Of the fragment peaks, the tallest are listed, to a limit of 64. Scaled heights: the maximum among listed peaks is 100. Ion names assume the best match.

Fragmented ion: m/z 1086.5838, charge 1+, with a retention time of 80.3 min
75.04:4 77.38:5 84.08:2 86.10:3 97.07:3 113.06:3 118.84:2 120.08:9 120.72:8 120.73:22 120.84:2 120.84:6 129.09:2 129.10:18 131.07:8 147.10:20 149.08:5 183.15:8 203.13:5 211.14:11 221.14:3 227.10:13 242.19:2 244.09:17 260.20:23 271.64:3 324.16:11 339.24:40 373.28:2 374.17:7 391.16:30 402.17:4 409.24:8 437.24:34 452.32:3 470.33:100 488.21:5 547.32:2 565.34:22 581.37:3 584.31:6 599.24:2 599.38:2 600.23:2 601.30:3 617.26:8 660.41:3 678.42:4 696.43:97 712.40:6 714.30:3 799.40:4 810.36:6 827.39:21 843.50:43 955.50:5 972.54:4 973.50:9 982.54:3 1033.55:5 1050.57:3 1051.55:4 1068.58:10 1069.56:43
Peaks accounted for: 260.20 (y2+), 373.28 (y3+), 470.33 (y4+), 599.38 (y5+), 696.43 (y6+), 843.50 (y7+), 972.54 (y8+), 244.09 (b2+), 391.16 (b3+), 488.21 (b4+), 617.26 (b5+), 714.30 (b6+), 827.39 (b7+), 955.50 (b8+), 242.19 (y2-H2O+), 452.32 (y4-H2O+), 581.37 (y5-H2O+), 678.42 (y6-H2O+), 599.24 (b5-H2O+), 600.23 (b5-NH3+), 810.36 (b7-NH3+), 799.40 (a7+), 1068.58 (precursor-H2O+), 1069.56 (precursor-NH3+), 183.15 (int. PI-CO), 211.14 (int. PI), 227.10 (int. PE), 324.16 (int. PEP), 339.24 (int. PIK), 374.17 (int. EFP), 437.24 (int. PEPI), 565.34 (int. PEPIK), 84.08 (imm K-NH3), 86.10 (imm L/I), 120.08 (imm F)
Proposed peptide: NEFPEPIKL
Estimated confidence: confident
Modified residues: none; Chemical formula: C51H79N11O15; Precursor mass error: +0.7 ppm; Intensity explained: 78%; Backbone bonds with an ion: 8 of 8; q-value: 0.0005; From protein: Ras-related protein Rab-7a (RAB7A, P51149); Position in protein: 184-192; Organism: Homo sapiens; Precursor neutral mass: 1085.577 Da; Order taken from the database: none

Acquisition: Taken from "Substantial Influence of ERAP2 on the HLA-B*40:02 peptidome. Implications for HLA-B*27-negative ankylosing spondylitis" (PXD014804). Material from Homo sapiens was analysed. The sample: strain: HMy2.C1R transfected with HLA-B*40:02; material: B lymphoblastoid cells; extract: HLA class I-bound peptides (W6/32 immunoaffinity, acid elution). The samples were not digested with a protease. Instrument = Q Exactive; fragmentation = HCD.